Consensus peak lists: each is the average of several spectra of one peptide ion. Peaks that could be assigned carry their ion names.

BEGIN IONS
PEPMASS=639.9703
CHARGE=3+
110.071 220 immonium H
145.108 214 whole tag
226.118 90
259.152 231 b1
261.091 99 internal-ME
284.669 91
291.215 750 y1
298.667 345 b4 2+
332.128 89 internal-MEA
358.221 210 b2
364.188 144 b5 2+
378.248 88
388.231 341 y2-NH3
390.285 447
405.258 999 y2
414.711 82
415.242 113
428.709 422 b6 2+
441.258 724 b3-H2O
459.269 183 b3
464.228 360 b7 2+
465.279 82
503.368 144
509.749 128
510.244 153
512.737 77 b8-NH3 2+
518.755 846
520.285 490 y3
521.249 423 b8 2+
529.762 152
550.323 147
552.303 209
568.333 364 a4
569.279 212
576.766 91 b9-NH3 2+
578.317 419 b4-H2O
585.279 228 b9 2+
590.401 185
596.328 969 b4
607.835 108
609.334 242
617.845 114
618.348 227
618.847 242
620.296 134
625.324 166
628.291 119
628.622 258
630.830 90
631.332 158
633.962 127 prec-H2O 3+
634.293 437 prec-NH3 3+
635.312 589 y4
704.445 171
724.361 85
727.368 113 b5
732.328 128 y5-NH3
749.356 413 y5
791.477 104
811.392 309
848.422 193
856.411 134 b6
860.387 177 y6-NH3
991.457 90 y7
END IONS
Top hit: (itraq4)-NVTHMEANQNDDNK(itraq4) - 99%
Mods: an iTRAQ 4-plex tag on the N-terminus and an iTRAQ 4-plex tag on K14
Share of listed intensity explained: 64%
Stretches of unproven order: none

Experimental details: This one is from Plasmodium falciparum. The technique used to fragment the peptides was HCD.